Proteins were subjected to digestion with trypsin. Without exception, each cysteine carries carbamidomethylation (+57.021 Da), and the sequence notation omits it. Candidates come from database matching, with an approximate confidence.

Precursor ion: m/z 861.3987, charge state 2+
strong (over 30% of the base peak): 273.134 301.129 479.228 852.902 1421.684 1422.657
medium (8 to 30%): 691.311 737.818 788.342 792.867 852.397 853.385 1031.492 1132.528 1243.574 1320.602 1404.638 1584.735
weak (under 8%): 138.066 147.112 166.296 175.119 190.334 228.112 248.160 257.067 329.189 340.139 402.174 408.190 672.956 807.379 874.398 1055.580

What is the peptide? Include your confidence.
- HYTSTGVREPDACTK (prob. 99%)

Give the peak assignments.
* 147.11 = y1
* 248.16 = y2
* 273.13 = a2
* 301.13 = b2
* 402.17 = b3
* 408.19 = y3
* 479.23 = y4
* 691.31 = y6
* 737.82 = b13^2+
* 788.34 = b14^2+
* 792.87 = y14^2+
* 852.40 = p-H2O^2+
* 852.90 = p-NH3^2+
* 1031.49 = b9
* 1132.53 = y10
* 1243.57 = b11
* 1320.60 = y12
* 1404.64 = y13-NH3
* 1421.68 = y13
* 1584.74 = y14

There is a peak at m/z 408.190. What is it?
The ion y3 gives the peak at m/z 408.190; it corresponds to the last 3 residues (CTK), charge 1+.

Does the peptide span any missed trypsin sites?
It contains 1, located after R8.

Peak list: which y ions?
y1, y2, y3, y4, y6, y10, y12, y13 and y14.

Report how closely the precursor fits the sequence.
Using the theoretical m/z of 861.3992, one obtains an error of -0.6 ppm.